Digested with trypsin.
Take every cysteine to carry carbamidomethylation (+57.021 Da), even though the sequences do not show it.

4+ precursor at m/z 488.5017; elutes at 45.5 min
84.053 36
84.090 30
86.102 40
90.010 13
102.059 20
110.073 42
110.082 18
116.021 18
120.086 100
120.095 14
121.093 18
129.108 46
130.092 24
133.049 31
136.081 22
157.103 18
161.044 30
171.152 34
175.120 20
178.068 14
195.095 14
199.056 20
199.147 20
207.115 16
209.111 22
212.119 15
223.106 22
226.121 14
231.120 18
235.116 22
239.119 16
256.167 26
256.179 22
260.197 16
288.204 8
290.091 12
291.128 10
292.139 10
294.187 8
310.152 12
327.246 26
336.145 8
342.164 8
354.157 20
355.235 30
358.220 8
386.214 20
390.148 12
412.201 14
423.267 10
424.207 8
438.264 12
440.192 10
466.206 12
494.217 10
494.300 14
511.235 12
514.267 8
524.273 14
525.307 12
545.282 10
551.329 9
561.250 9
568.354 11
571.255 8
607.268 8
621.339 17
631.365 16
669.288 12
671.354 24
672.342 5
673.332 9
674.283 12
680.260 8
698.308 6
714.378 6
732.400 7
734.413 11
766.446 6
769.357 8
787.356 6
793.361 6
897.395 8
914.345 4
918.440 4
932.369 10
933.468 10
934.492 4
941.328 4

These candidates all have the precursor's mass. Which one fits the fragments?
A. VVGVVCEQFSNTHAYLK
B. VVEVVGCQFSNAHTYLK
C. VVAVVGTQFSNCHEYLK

A.

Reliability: 99%
Fragment annotation: 110.07 immonium H; 171.15 a2; 199.15 b2; 256.17 b3; 260.20 y2; 327.25 a4; 355.24 b4; 423.27 y3; 494.30 y4; 631.37 y5; 714.38 y6-H2O; 732.40 y6; 933.47 y8